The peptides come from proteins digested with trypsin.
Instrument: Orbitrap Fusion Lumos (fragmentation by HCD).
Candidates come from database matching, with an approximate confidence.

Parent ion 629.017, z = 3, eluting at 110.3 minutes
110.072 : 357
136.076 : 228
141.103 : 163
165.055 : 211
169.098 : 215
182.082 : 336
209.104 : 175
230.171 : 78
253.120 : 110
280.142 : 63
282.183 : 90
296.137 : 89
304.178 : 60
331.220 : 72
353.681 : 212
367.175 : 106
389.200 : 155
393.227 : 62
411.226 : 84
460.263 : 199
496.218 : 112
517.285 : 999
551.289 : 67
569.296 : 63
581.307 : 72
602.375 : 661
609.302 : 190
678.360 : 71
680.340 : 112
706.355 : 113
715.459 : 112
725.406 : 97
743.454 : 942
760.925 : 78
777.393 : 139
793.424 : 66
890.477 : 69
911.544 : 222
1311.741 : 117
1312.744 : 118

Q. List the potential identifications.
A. (tmt)-TEGILPALESAHALAY, confident, 99%

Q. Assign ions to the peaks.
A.
110.072	immonium H
136.076	immonium Y
141.103	int PA-CO
169.098	int PA
182.082	y1
209.104	int AH
230.171	cleaved tag
253.120	y2
280.142	int AHA
282.183	int LPA
296.137	int SAH
331.220	b1
367.175	int SAHA
393.227	int AHAL
411.226	int PALE
460.263	b2
517.285	b3
569.296	int PALESA
715.459	a5
743.454	b5
911.544	b7
1311.741	b11
1312.744	b11 13C